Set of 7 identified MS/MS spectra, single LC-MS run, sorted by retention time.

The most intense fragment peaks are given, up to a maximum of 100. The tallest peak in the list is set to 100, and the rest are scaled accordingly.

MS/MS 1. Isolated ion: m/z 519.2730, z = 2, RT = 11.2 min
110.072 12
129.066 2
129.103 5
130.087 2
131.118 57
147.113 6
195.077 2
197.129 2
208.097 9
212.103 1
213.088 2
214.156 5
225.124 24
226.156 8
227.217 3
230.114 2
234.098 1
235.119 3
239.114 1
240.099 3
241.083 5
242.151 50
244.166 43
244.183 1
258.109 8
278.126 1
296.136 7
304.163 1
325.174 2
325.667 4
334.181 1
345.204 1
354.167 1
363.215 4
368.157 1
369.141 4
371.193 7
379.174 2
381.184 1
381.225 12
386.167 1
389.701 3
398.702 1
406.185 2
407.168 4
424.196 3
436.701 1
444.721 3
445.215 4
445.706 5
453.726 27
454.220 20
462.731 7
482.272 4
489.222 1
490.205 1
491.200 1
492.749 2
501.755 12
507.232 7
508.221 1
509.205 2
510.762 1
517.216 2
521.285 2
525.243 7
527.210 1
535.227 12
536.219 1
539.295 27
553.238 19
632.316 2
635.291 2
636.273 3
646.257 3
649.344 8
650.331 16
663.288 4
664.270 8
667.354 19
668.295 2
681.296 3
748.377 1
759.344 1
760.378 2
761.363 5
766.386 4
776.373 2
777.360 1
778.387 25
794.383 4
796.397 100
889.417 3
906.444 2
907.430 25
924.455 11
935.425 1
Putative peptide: LQEQGTHPK
How sure: 0.99
Error: +1.2 ppm
Cleavages seen: 8 of 8
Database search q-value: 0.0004
Protein match: Myosin-9 isoform X1 (myh9b, A0AC58J082)
Annotated peaks:
796.397,y7
242.151,b2
244.166,y2
539.295,y5
453.726,y8-H2O++
778.387,y7-H2O
907.430,y8-NH3
225.124,b2-NH3
454.220,y8-NH3++
667.354,y6
650.331,y6-NH3
110.072,H immonium
381.225,y3
924.455,y8
649.344,y6-H2O
258.109,internal QE
226.156,y2-H2O
462.731,y8++
371.193,b3
296.136,internal GTH
147.113,y1
129.103,y1-H2O
214.156,a2
363.215,y3-H2O
794.383,b7
482.272,y4
766.386,a7
325.667,y6-NH3++
240.099,internal QE-H2O
424.196,internal QGTH
235.119,internal HP
389.701,y7-H2O++
230.114,internal QE-CO
325.174,y6-H2O++
906.444,y8-H2O
521.285,y5-H2O
130.087,y1-NH3
776.373,b7-H2O
510.762,precursor-NH3++
777.360,b7-NH3
354.167,b3-NH3
386.167,internal QEQ
278.126,internal GTH-H2O
239.114,internal TH
334.181,y6++
398.702,y7++
368.157,internal QEQ-H2O

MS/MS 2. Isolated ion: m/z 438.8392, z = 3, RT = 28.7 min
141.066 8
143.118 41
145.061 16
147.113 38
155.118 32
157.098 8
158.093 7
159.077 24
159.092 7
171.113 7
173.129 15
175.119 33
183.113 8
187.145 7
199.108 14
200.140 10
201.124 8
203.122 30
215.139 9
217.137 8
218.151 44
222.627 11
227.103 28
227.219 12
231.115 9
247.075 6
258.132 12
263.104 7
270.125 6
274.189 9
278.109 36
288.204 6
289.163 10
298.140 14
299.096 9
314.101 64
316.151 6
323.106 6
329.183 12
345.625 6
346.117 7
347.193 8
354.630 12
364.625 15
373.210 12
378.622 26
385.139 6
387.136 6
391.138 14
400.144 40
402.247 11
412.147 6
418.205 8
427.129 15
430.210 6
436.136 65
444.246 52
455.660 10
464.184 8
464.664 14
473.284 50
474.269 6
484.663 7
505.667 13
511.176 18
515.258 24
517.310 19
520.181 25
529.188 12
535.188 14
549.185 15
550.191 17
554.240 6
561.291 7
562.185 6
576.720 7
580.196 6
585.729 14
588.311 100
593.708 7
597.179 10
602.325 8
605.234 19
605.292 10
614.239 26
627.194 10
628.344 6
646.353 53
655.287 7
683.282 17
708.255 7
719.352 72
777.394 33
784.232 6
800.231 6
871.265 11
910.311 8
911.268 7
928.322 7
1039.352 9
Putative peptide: SGIESDEDPEAK with a calcium ion in place of two protons (+37.947 Da); the site is not settled
How sure: 0.90
Protein match: Myosin-9 isoform X1 (myh9b, A0AC58J082)
Annotated peaks:
444.246,y4
218.151,y2
147.113,y1
614.239,y11++
520.181,y9-H2O++
605.234,y11-H2O++
145.061,b2
298.140,internal PEA
585.729,y10++
464.664,y8++
329.183,y3-H2O
529.188,y9++
222.627,y4++
871.265,b8
200.140,y2-H2O
627.194,b6
455.660,y8-H2O++
1039.352,y9-H2O
347.193,y3
201.124,y2-NH3
910.311,y8-H2O
928.322,y8
576.720,y10-H2O++
412.147,y7-H2O++

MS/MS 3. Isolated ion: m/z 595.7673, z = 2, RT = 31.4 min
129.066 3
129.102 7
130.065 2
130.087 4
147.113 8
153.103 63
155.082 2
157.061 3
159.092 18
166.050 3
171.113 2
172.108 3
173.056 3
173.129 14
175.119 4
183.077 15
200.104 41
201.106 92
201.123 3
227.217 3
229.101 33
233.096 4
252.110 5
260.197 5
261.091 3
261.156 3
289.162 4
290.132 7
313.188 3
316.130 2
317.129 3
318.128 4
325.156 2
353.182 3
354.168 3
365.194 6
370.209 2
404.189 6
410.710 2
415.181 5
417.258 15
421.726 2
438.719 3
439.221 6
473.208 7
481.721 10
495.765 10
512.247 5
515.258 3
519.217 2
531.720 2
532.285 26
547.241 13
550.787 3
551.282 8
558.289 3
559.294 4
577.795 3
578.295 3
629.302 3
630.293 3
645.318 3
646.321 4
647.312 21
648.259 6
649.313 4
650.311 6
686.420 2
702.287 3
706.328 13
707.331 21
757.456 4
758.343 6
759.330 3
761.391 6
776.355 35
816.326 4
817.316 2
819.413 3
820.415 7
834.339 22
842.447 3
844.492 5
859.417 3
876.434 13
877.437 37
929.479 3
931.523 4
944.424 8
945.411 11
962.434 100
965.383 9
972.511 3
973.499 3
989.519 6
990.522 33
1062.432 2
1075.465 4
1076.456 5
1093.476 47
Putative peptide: PMWEDDRNK
How sure: 0.99
Error: +1.2 ppm
Cleavages seen: 8 of 8
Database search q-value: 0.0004
Protein match: Eukaryotic translation initiation factor 4E family member 1c isoform X1 (eif4e1c, A0AC58H109)
Annotated peaks:
962.434,y7
201.106,a2
1093.476,y8
776.355,y6
229.101,b2
532.285,y4
647.312,y5
159.092,W immonium
417.258,y3
547.241,y8++
945.411,y7-NH3
481.721,y7++
147.113,y1
944.424,y7-H2O
473.208,y7-NH3++
129.102,y1-H2O
290.132,internal MW-CO
758.343,y6-H2O
415.181,b3
1076.456,y8-NH3
318.128,internal MW
130.087,y1-NH3
1075.465,y8-H2O
759.330,y6-NH3
629.302,y5-H2O
515.258,y4-NH3
261.156,y2
316.130,internal WE

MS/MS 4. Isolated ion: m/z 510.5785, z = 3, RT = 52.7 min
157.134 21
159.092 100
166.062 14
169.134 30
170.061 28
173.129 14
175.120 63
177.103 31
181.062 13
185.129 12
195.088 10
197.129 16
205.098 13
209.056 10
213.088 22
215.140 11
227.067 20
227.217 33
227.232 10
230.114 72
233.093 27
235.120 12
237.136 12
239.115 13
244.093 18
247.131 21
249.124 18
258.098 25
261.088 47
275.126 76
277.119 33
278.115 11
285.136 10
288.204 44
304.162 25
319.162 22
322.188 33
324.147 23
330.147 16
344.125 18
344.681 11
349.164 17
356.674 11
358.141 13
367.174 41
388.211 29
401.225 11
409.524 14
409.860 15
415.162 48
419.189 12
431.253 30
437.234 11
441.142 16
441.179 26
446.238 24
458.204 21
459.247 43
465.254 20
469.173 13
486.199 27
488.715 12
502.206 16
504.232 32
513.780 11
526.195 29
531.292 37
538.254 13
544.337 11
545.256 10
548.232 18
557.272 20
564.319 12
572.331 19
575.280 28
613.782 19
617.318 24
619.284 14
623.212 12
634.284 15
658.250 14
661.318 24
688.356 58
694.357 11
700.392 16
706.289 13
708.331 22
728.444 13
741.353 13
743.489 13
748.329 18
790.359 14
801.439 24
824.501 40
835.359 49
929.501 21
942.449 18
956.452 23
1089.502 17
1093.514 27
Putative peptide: GFVHFETHEAAER
How sure: 0.85
Other contenders: something unlisted (0.15)
Error: +5.1 ppm
Cleavages seen: 8 of 12
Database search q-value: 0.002
Protein match: Polyadenylate-binding protein 1A (pabpc1a, F1QB54)
Annotated peaks:
175.120,y1
177.103,a2
575.280,y5
304.162,b3
446.238,y4
557.272,y5-H2O
613.782,b11++
1089.502,y9
409.860,y10+++ M+1
409.524,y10+++
205.098,b2
356.674,y6++
545.256,y9++

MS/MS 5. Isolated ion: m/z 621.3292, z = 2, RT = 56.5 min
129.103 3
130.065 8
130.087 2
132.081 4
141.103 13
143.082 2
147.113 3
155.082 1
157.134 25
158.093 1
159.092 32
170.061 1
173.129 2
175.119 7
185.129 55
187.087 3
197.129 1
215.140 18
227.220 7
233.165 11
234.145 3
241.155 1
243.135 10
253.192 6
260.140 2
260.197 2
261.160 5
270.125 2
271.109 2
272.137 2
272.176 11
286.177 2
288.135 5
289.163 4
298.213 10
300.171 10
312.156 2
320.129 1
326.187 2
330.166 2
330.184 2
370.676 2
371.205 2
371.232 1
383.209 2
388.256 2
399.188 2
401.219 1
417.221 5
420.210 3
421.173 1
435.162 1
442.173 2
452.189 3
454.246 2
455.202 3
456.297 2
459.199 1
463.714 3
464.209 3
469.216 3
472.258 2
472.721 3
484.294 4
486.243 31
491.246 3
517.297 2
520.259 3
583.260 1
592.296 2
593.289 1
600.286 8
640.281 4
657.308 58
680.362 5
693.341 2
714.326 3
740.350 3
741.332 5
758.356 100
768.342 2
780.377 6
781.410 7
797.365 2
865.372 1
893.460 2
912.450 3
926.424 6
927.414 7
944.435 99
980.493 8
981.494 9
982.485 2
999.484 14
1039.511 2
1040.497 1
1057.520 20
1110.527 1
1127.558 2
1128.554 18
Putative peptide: IFSLSTTAGESK at M+1
How sure: 0.90
Cleavages seen: 10 of 11
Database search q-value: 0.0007
Protein match: ZAR1-like protein (zar1l, E5LCR6)
Annotated peaks:
1128.554,y11 M+1
233.165,a2
981.494,y10 M+1
980.493,y10
780.377,y8
288.135,y6-NH3++
261.160,b2
420.210,y4
129.103,y1-H2O
234.145,y2
491.246,y5
147.113,y1
893.460,y9
592.296,y6
693.341,y7
1127.558,y11
330.184,b3-H2O
130.087,y1-NH3
1110.527,y11-NH3

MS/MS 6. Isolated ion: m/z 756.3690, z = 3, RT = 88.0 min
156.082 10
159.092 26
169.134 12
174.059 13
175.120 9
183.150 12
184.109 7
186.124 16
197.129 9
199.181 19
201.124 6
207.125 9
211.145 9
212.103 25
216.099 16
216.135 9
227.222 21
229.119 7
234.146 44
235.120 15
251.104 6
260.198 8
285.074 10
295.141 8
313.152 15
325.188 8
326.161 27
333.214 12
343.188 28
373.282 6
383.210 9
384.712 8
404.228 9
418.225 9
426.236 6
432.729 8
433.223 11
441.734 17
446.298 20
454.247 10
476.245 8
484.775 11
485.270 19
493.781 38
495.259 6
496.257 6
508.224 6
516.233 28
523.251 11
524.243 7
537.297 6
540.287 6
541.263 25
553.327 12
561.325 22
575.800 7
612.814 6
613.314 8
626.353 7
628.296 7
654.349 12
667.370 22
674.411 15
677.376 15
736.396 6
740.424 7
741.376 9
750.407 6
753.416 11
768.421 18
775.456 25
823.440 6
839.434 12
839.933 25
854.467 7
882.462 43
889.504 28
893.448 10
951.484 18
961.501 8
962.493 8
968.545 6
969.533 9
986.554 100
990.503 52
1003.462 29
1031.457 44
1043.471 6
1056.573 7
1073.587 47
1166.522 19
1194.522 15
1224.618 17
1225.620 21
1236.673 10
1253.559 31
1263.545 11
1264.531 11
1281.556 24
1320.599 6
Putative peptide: WRPLNTNC[+45.9877]YSPNTLDLVSK
How sure: 0.90
Protein match: Uncharacterized protein LOC571939 precursor (LRBL, A7MBZ3)
Annotated peaks:
986.554,y9
1073.587,y10
234.146,y2
1031.457,b8
882.462,b7
493.781,y9++
1253.559,a10
1003.462,a8
889.504,y8
516.233,b8++
343.188,b2
326.161,b2-NH3
159.092,W immonium
212.103,internal PN
775.456,y7
541.263,internal PNTLD
1281.556,b10
667.370,b5
561.325,y5
446.298,y4
1166.522,a9
485.270,y9-NH3++
768.421,b6
441.734,b7++
216.099,internal NT
1194.522,b9
674.411,y6
313.152,internal PNT
183.150,internal PL-CO
654.349,internal PNTLDL
333.214,y3
553.327,b4
433.223,b7-NH3++
1263.545,b10-H2O
484.775,y9-H2O++
1264.531,b10-NH3
216.135,y2-H2O
211.145,internal PL
969.533,y9-NH3
325.188,internal PLN
432.729,b7-H2O++
295.141,internal PNT-H2O
384.712,b6++
229.119,internal LD
854.467,a7
184.109,internal PN-CO
740.424,a6
426.236,internal PLNT
537.297,y10++
251.104,internal YS
750.407,b6-H2O
968.545,y9-H2O
201.124,internal LD-CO

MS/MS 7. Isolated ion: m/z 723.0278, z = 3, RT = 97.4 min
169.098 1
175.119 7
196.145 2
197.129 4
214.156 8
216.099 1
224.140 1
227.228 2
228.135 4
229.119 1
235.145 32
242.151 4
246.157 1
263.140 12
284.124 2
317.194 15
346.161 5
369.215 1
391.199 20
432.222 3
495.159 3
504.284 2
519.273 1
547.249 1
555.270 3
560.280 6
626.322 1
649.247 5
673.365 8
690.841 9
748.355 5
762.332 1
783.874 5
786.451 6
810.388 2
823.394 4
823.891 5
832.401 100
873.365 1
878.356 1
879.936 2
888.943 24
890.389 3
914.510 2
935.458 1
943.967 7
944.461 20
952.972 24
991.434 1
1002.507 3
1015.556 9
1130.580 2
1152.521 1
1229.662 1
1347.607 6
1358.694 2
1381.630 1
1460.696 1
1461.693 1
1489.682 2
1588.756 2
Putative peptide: YVQLPADEVDTQLLQDAAR with a sodium ion in place of a proton (+21.982 Da) (unlocalised)
How sure: 0.90
Protein match: U6 snRNA-associated Sm-like protein LSm2 (smx5, Q5RKP8)
Annotated peaks:
832.401,y15++
235.145,a2
888.943,y16++
952.972,y17++
391.199,b3
944.461,y17-NH3++
317.194,y3
263.140,b2
1015.556,y9
214.156,internal QL-CO
673.365,y6
943.967,y17-H2O++
175.119,y1
560.280,y5
786.451,y7
783.874,y14++
823.891,y15-NH3++
649.247,internal PAD(+21.98)EVD
748.355,y13++
242.151,internal QL
228.135,internal VQ
823.394,y15-H2O++
1002.507,y18++
432.222,y4
879.936,y16-H2O++
504.284,b4
1358.694,y12
1130.580,y10
914.510,y8
1152.521,b10
1381.630,b12
229.119,internal EV
246.157,y2
169.098,internal PA
1229.662,y11

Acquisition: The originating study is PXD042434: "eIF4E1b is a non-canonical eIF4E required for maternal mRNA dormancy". Species sampled: Danio rerio. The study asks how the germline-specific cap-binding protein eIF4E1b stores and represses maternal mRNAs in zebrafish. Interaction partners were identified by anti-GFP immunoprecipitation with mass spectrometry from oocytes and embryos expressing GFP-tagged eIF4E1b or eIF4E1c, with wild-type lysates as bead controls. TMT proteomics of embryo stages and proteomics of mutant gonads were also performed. enzyme=trypsin. Method used for fragmentation: HCD.